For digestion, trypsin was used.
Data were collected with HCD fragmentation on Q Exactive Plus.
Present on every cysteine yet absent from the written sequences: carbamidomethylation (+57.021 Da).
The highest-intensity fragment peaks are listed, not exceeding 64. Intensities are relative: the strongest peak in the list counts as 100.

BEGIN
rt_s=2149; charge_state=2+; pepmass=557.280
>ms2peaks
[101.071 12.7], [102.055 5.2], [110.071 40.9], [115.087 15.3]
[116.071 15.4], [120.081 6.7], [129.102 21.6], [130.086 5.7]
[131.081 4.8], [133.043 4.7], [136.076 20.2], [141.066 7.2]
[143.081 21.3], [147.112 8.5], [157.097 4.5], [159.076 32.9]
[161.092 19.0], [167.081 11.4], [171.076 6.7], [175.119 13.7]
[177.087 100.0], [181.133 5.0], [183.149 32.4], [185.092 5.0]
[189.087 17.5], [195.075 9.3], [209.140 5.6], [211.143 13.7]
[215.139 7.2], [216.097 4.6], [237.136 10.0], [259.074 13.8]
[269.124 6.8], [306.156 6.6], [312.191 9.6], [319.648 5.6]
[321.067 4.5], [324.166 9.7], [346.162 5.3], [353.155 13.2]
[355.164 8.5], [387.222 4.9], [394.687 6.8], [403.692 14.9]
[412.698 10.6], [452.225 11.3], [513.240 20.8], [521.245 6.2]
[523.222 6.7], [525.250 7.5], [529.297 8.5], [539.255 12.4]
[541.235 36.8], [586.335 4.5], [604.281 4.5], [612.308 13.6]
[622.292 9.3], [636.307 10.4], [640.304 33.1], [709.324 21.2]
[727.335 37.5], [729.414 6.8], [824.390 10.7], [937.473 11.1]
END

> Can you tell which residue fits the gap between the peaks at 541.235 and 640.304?
The residue matching the gap of 99.069 is valine (V), residue mass 99.068.

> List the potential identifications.
  STSQHVSPITG, 99%

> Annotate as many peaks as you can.
177.087 -> y2 +TG; 387.222 -> y4 +PI; 189.087 -> b2 +ST; 541.235 -> b5 +SQH; 640.304 -> b6 +V; 727.335 -> b7 +S; 824.390 -> b8 +P; 412.698 -> b8^2; 937.473 -> b9 +I; 159.076 -> y2-H2O; 171.076 -> b2-H2O; 523.222 -> b5-H2O; 622.292 -> b6-H2O; 709.324 -> b7-H2O; 355.164 -> b7-H2O^2; 403.692 -> b8-H2O^2; 161.092 -> a2; 513.240 -> a5; 612.308 -> a6; 157.097 -> SP-CO internal; 167.081 -> SP-H2O internal; 183.149 -> PI-CO internal; 185.092 -> SP internal; 209.140 -> HV-CO internal; 211.143 -> PI internal; 215.139 -> IT internal; 216.097 -> SQ internal; 237.136 -> HV internal; 306.156 -> HVS-H2O internal; 312.191 -> PIT internal; 324.166 -> HVS internal; 353.155 -> SQH internal; 452.225 -> SQHV internal; 101.071 -> immonium Q; 110.071 -> immonium H

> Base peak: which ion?
m/z 177.087 is due to y2, that is, the last 2 residues (TG), charge 1+.